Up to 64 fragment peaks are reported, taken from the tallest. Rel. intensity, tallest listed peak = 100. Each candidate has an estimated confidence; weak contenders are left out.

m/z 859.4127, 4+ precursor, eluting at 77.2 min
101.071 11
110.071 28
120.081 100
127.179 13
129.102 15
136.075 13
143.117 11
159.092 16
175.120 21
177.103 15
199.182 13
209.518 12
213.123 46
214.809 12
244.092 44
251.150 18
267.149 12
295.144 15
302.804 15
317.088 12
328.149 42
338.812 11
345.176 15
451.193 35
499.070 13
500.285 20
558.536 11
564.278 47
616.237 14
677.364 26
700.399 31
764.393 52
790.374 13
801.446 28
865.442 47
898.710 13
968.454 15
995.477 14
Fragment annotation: 175.12 y1 +R; 451.19 y3 +M(+15.99)E; 564.28 y4 +L; 677.36 y5 +L; 764.39 y6 +S; 865.44 y7 +T; 213.12 b2 +(+27.99)-LA; 328.15 b3 +D; 616.24 b5 +QC(+57.02); 500.29 y4-CH4SO; 700.40 y6-CH4SO; 801.45 y7-CH4SO; 995.48 y8-NH3; 244.09 internal-DQ; 101.07 Q immonium; 110.07 H immonium; 120.08 F immonium
Sequence: (+27.99)-LADQC(+57.02)TGLQGFLVFHSFGGGTGSGFTSLLM(+15.99)ER
Probability: 40%
Not ruled out: none

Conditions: Organisms in this study: Mus musculus and Rattus norvegicus. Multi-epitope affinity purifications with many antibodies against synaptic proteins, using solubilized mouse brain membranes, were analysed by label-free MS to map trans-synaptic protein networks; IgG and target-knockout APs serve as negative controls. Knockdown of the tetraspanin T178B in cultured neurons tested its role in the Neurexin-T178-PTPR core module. The digestion used trypsin.